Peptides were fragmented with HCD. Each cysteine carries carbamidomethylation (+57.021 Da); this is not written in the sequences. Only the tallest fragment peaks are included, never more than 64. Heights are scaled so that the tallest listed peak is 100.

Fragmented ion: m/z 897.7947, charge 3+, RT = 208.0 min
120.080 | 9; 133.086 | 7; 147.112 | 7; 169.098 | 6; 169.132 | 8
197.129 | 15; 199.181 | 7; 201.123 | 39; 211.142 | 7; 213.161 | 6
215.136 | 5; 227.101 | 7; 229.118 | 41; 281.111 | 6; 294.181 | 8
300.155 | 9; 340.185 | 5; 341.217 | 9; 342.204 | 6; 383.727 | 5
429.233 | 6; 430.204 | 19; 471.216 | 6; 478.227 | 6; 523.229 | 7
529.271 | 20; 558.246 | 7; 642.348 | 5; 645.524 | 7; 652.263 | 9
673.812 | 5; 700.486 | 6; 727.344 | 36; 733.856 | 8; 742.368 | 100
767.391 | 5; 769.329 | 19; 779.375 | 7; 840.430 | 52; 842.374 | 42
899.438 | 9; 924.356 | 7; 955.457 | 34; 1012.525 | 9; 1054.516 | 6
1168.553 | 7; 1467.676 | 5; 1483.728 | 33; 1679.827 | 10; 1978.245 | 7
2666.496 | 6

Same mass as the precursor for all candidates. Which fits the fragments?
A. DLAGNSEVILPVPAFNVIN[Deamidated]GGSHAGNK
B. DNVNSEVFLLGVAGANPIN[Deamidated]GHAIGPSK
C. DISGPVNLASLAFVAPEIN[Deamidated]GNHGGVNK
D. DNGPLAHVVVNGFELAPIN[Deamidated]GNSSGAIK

(A)

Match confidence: 0.99
Matched peaks:
ion	m/z
y1	147.112
y8	727.344
y9	842.374
y10	955.457
y10++	478.227
y11	1054.516
y12	1168.553
y15	1483.728
y15++	742.368
y17	1679.827
y17++	840.430
b2	229.118
b3	300.155
b5	471.216
b6	558.246
b9	899.438
b10	1012.525
y15-NH3++	733.856
b8-NH3	769.329
a2	201.123
int. PA	169.098
int. PV-CO	169.132
int. PV	197.129
int. LP	211.142
int. VI	213.161
int. PVP	294.181
int. EVI	342.204
int. SEVI	429.233
int. PAFN	430.204
int. PAFNV	529.271
imm(F)	120.080